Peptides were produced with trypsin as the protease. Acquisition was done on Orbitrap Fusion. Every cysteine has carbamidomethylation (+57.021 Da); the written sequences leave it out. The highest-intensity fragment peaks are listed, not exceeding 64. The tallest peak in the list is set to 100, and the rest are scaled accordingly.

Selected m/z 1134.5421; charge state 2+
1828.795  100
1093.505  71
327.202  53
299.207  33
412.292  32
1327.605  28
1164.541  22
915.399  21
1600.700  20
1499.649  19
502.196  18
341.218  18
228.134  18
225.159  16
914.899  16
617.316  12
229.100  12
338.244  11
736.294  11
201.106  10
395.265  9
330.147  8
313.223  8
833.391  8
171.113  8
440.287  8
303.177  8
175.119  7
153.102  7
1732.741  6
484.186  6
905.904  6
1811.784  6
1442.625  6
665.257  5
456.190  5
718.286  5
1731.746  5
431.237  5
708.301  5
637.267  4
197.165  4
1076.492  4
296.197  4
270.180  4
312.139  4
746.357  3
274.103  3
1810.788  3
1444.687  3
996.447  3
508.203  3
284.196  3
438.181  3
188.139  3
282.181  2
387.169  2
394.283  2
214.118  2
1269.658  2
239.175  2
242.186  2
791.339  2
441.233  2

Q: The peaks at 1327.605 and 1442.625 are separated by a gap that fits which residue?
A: Peak-to-peak difference 115.020; matches aspartate (D), residue mass 115.027.

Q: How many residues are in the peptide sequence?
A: Residues: 21.

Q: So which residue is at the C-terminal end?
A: Arginine (R)

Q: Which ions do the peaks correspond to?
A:
175.119,y1
303.177,y3
431.237,y4
617.316,y5
746.357,y6
833.391,y7
996.447,y8
1093.505,y9
1164.541,y10
1327.605,y11
1442.625,y12
1499.649,y13
1600.700,y14
1731.746,y15
1828.795,y16
914.899,y16^2
171.113,b2
284.196,b3
341.218,b4
440.287,b5
1810.788,y16-H2O
905.904,y16-H2O^2
153.102,b2-H2O
313.223,a4
412.292,a5
201.106,internal-PM-CO
228.134,internal-GLG
229.100,internal-PM
270.180,internal-LGV
274.103,internal-TGD
312.139,internal-PMT-H2O
327.202,internal-GLGV
330.147,internal-PMT
387.169,internal-PMTG
502.196,internal-PMTGD
665.257,internal-PMTGDY
791.339,internal-PYSEWQ
915.399,y16^2 M+1
1732.741,y15 M+1
1811.784,y16-H2O M+1

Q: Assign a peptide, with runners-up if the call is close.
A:
* IGLGVPMTGDYAPYSEWQGAR (near certain, 99%)